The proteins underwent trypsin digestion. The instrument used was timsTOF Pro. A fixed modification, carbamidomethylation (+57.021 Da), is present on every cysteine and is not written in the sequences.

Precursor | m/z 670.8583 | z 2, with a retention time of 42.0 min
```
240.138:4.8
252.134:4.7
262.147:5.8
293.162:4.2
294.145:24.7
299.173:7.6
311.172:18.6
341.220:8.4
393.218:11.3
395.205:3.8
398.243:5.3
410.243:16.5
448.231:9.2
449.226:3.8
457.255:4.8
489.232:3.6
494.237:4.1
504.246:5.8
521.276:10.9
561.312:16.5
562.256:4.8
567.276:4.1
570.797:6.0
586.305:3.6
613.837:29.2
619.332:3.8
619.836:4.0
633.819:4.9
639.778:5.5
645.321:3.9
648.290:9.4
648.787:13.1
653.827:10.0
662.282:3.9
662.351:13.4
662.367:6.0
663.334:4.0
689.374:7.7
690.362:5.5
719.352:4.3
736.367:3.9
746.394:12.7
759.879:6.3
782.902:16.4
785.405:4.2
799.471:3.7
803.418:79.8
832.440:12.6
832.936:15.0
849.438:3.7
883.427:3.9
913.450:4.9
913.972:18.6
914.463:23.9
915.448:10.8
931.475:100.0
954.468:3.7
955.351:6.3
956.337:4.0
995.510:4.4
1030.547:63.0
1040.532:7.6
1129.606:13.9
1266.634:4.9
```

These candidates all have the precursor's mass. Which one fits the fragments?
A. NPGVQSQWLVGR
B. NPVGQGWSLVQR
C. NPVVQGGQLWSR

C fits best. For the b and y ions, the match counts are 2 for A, 4 for B and 12 for C.

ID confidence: 0.99
Peak identities: 262.147 y2; 448.231 y3; 561.312 y4; 689.374 y5; 746.394 y6; 803.418 y7; 931.475 y8; 1030.547 y9; 1129.606 y10; 613.837 y11++; 311.172 b3; 410.243 b4; 785.405 y7-H2O; 293.162 b3-H2O; 294.145 b3-NH3; 393.218 b4-NH3; 521.276 b5-NH3; 662.351 p-NH3++; 299.173 GQL internal